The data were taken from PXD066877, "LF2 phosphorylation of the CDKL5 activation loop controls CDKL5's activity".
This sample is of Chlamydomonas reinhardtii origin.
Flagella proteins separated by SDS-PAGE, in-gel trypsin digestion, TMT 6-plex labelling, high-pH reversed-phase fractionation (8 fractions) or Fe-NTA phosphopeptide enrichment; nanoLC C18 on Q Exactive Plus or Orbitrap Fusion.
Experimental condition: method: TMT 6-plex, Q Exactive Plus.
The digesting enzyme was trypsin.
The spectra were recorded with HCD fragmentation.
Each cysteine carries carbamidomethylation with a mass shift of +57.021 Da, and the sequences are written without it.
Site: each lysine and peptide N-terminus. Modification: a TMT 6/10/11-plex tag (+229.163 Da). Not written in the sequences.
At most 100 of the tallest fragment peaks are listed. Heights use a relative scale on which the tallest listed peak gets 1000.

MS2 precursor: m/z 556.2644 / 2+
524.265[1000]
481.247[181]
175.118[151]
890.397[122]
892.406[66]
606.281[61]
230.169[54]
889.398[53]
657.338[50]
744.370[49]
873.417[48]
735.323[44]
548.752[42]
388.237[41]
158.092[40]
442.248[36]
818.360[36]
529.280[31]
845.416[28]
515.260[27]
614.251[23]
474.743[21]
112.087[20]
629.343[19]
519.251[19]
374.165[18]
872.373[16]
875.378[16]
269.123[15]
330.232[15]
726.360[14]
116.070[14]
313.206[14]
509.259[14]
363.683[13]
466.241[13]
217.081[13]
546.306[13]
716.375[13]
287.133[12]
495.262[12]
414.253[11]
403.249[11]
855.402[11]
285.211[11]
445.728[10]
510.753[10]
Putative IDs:
#1 M(ox)ESQSER, probability 90%
PTMs: oxidation on M1; Theoretical neutral mass: 1110.5178 Da; Precursor mass error: -3.2 ppm; Share of listed intensity explained: 64%; Bonds covered: 4 of 6; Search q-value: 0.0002; Source protein: Nucleoside diphosphate kinase (CHLRE_12g558700v5, A8JGW5); Species: Chlamydomonas reinhardtii; Order not fixed by the main ion series: Q4-E6
Assignments: 524.265 [parent-CH4SO 2+] | 175.118 [y1] | 606.281 [y5] | 230.169 [cleaved tag] | 657.338 [b4-CH4SO] | 744.370 [b5-CH4SO] | 873.417 [b6-CH4SO] | 735.323 [y6] | 158.092 [y1-NH3] | 442.248 [b2-CH4SO] | 529.280 [b3-CH4SO] | 112.087 [imm(R-NH3)] | 519.251 [y4] | 374.165 [y3-NH3] | 287.133 [y2-NH3]